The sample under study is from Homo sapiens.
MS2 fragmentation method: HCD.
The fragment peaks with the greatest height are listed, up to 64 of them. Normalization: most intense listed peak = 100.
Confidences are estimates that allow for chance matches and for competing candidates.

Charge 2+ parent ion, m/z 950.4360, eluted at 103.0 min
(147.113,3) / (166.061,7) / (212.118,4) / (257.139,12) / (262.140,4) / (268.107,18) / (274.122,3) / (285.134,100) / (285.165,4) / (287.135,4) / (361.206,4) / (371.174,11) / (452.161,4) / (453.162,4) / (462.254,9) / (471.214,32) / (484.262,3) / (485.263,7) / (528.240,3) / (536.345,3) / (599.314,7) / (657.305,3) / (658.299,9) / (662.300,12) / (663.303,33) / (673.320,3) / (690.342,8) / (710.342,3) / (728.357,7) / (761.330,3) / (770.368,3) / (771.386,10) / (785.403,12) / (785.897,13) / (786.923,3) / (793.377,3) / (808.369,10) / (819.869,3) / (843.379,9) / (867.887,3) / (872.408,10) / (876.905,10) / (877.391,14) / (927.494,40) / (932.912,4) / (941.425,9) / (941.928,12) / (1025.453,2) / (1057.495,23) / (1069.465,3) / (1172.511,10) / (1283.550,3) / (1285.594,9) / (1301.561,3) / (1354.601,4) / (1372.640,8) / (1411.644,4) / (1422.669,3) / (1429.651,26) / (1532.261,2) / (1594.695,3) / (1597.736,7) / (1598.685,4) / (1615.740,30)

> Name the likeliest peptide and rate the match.
FHWGSLDGQGSEHTVDK, probability 0.99

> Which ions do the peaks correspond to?
147.11: y1
257.14: a2
262.14: y2
285.13: b2
361.21: y3
462.25: y4
471.21: b3
528.24: b4
599.31: y5
710.34: b6-H2O
728.36: b6
761.33: b14-H2O++
808.37: y15++
819.87: b15++
843.38: b7
867.89: y16-H2O++
872.41: y8
876.91: y16++
877.39: b16++
941.43: precursor-H2O++
941.93: precursor-NH3++
1057.50: y10
1172.51: b11
1283.55: b12-H2O
1285.59: y12
1301.56: b12
1354.60: y13-H2O
1372.64: y13
1411.64: y14-H2O
1429.65: y14
1597.74: y15-H2O
1598.69: y15-NH3
1615.74: y15

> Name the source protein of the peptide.
Carbonic anhydrase 2 (CA2, P00918), residues 95 to 111.

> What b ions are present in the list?
b2, b3, b4, b6, b7, b11, b12, b15 and b16.

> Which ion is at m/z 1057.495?
m/z 1057.495 is assigned as y10, that is, the last 10 residues (GQGSEHTVDK), charge 1+.

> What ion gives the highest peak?
mz=285.134; ion=b2; description=the first 2 residues (FH), charge 1+